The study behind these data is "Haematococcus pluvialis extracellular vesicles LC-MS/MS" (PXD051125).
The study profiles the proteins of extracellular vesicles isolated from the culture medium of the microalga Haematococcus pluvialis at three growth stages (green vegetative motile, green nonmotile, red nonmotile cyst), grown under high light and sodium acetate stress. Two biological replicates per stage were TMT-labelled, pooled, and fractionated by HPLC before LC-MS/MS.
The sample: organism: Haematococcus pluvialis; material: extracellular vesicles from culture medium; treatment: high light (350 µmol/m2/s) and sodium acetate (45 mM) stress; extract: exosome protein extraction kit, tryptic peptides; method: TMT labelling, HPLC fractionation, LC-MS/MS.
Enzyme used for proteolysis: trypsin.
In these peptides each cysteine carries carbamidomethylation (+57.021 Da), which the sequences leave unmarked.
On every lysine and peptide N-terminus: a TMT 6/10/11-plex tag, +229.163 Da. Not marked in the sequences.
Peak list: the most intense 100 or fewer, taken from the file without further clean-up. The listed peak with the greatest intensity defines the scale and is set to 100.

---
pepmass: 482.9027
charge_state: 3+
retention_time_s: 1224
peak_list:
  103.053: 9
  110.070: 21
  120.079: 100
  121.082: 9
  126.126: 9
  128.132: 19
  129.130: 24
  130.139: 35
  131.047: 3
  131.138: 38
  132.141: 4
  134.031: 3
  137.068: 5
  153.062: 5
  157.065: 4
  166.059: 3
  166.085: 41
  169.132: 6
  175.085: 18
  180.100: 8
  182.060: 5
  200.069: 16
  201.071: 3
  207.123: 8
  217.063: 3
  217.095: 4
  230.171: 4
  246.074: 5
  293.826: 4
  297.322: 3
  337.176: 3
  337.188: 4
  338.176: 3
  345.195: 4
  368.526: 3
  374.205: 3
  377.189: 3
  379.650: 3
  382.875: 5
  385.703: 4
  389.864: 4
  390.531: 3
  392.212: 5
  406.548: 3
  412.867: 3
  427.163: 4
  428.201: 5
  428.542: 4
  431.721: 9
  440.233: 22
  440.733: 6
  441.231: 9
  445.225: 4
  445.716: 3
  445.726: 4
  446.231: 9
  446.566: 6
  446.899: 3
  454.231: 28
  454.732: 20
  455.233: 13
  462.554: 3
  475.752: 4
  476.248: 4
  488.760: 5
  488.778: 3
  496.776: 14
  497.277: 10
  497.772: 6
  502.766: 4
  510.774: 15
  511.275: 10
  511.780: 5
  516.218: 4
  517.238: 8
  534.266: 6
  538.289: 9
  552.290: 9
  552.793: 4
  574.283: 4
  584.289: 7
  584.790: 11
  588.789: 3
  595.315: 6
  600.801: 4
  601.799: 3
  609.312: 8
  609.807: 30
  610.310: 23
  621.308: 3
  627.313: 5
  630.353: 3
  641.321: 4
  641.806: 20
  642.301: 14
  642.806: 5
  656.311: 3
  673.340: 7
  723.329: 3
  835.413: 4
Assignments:
166.085	y1 +F
427.163	y3 +M[+15.9949]N
345.195	b1 +D
517.238	b3 +GD
673.340	b4 +R
337.176	b4++
385.703	b5++ +P
454.231	b6++ +H
510.774	b7++ +L
584.289	b8++ +M[+15.9949]
641.321	b9++ +N
476.248	y4-CH4SO
656.311	b4-NH3
377.189	b5-NH3++
445.225	b6-H2O++
445.716	b6-NH3++
110.070	immonium H
120.079	immonium F
230.171	tag ion
126.126	reporter ion
128.132	reporter ion
129.130	reporter ion
130.139	reporter ion
131.138	reporter ion
121.082	immonium F iso1
132.141	reporter ion iso1
445.726	b6-H2O++ iso1
454.732	b6++ iso1
455.233	b6++ iso2
511.275	b7++ iso1
511.780	b7++ iso2
Rank 1: DGDRPHLM[+15.9949]NF - 99%
Mods: oxidation on M8 | Molecular formula: C59[13C]4H96N17[15N]O19S | Precursor mass error: -4.3 ppm | Explained intensity: 50% | Cleavages seen: 8 of 9 | Protein: Component of cytosolic 80S ribosome and 60S large subunit (HaLaN_14295, A0A699ZFE9) | Protein positions: 177-186 | Order not fixed by the main ion series: G2-D3